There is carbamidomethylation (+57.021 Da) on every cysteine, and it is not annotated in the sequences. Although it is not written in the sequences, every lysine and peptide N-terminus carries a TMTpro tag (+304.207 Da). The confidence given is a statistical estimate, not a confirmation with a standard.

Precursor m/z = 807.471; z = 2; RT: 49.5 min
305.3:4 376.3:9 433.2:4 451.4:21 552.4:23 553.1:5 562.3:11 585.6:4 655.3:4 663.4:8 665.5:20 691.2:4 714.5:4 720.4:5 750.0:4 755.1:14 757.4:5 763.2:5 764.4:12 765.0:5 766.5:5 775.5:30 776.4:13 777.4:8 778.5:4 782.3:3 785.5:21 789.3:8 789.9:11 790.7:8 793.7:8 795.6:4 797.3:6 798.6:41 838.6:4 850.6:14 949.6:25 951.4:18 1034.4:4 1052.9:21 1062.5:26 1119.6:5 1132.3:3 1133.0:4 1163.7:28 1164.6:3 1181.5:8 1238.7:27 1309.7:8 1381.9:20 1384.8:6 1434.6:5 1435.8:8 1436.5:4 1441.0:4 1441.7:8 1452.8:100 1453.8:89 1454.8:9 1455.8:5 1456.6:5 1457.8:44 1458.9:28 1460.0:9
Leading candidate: AGETTGQLTK (firm)
Elemental formula: C57[13C]14H122N14[15N]4O23; Explained intensity: 39%; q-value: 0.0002; Precursor neutral mass: 1612.927 Da
Marked peaks:
y1 451.4
y2 552.4
y3 665.5
y5 850.6
y7 1052.9
y8 1181.5
y9 1238.7
b1 376.3
b2 433.2
b3 562.3
b4 663.4
b5 764.4
b7 949.6
b8 1062.5
b9 1163.7
y4-H2O 775.5
p-H2O(2+) 798.6
y4-H2O isotope 776.4
b9 isotope 1164.6

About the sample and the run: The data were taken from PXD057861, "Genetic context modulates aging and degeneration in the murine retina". Derived from Mus musculus. Recorded for this sample: material: retina; mixed conditions: nine mouse strains at 4, 12 and 18 months, both sexes, plus pooled carrier channel. Proteins were digested with trypsin. Which instrument and fragmentation? Orbitrap Eclipse and CID. Fragment m/z values are accurate only to about 0.5.